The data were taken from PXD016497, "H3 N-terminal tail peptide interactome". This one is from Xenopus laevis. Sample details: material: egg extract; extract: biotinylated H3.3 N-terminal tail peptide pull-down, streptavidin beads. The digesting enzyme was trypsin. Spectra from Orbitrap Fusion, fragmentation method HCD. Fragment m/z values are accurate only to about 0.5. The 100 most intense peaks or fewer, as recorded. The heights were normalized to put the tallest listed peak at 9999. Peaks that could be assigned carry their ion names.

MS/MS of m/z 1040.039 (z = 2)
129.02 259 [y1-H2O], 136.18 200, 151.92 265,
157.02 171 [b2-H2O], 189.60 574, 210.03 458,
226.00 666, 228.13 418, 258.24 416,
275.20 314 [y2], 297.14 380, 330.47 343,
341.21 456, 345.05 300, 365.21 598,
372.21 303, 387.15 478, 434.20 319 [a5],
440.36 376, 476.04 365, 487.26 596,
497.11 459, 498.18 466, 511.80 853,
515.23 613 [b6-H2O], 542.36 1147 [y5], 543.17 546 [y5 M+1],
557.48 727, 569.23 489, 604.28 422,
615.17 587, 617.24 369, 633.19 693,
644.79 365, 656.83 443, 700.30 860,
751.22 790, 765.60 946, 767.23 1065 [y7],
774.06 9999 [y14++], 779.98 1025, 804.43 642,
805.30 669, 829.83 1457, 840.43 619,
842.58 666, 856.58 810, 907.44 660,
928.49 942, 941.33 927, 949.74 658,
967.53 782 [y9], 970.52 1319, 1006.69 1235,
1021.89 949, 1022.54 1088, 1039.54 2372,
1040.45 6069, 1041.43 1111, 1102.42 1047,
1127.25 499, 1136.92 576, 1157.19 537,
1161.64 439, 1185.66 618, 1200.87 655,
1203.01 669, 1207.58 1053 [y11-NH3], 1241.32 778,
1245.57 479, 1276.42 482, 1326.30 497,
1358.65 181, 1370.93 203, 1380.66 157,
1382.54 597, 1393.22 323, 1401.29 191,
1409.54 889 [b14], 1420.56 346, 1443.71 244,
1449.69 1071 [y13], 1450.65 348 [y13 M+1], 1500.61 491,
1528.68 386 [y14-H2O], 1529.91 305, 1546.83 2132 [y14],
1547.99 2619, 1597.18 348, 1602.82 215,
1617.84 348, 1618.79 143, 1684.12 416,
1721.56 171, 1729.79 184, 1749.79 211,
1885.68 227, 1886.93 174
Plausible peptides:
1) SSSVTAPPQQESLPQPGLQK (90%)
Mods: none | Molecular formula: C89H147N25O32 | Calculated mass: 2078.0644 Da | Intensity explained: 28% | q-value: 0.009 | Neutral mass: 2078.063 Da